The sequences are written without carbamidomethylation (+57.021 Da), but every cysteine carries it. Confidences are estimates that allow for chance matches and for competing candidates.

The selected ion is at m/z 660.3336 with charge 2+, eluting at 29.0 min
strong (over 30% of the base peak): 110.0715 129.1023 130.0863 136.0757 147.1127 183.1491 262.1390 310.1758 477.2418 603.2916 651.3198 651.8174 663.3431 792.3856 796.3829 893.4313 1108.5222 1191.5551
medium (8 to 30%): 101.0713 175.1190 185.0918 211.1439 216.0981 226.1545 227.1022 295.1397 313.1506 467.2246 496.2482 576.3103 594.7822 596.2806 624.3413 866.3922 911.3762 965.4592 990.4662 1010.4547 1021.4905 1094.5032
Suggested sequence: KPEVTCTLEDK
Confidence in the match: strong, 90%
PTMs: only the fixed ones
Theoretical neutral mass: 1318.6439 Da
Precursor error: +6.6 ppm
Bonds covered: 6 of 10
Protein match: Transcription elongation factor A protein-like 4 (TCEAL4, Q96EI5)
Protein positions: 29-39
Precursor neutral mass: 1318.653 Da
Order not shown by the fragments: T5-E9
Peak annotations: 147.11 y1, 262.14 y2, 866.39 y7, 965.46 y8, 1094.50 y9, 1191.56 y10, 596.28 y10^2, 226.15 b2, 129.10 y1-18, 130.09 y1-17, 651.32 precursor-18^2, 651.82 precursor-17^2
Looks chimeric with: LPSQTESVTSNR/2 at m/z 659.83, with 175.12 y1, 211.14 b2, 477.24 y4, 576.31 y5, 663.34 y6, 792.39 y7, 893.43 y8, 1021.49 y9, 1108.52 y10

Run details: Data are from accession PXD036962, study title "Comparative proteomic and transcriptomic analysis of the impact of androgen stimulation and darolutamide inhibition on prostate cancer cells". Derived from Homo sapiens. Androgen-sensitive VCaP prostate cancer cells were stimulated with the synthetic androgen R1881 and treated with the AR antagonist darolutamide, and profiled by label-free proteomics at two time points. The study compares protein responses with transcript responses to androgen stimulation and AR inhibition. Cleavage enzyme: trypsin. These are HCD spectra acquired on Q Exactive Plus.